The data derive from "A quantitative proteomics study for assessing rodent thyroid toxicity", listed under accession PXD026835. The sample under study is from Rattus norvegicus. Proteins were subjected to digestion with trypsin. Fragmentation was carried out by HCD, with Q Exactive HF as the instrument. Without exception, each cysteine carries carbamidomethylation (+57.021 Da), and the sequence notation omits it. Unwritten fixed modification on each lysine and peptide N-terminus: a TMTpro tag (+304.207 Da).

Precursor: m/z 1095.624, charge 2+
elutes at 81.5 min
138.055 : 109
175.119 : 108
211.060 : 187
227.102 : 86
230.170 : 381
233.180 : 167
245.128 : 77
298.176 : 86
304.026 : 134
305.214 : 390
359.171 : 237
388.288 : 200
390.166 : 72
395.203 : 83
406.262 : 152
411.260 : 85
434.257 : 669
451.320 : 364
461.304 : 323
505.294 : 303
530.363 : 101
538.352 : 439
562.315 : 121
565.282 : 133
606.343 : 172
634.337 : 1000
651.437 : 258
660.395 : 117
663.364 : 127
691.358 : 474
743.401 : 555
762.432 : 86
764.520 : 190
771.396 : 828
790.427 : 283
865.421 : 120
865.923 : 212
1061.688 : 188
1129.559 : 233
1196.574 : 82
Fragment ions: {"451.320": "y1 +K", "538.352": "y2 +S", "651.437": "y3 +L", "764.520": "y4 +L", "1061.688": "y7 +PSI", "434.257": "b1 +E", "505.294": "b2 +A", "634.337": "b3 +E", "771.396": "b4 +H", "1129.559": "b7 +PFN", "565.282": "b7²⁺", "406.262": "a1", "606.343": "a3", "743.401": "a4", "245.128": "internal PF", "298.176": "internal PSI", "359.171": "internal PFN", "411.260": "internal PSIL", "305.214": "cleaved tag"}
Plausible peptides:
1) EAEHPFNPSILLSK (99%)
Modified residues: only the fixed ones; Formula: C88[13C]14H162N20[15N]4O28; Intensity explained: 64%; Cleavages seen: 9 of 13; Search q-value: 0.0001; From protein: Cytochrome P450 2D26 (Cyp2d26, P10634); Protein's organism: Rattus norvegicus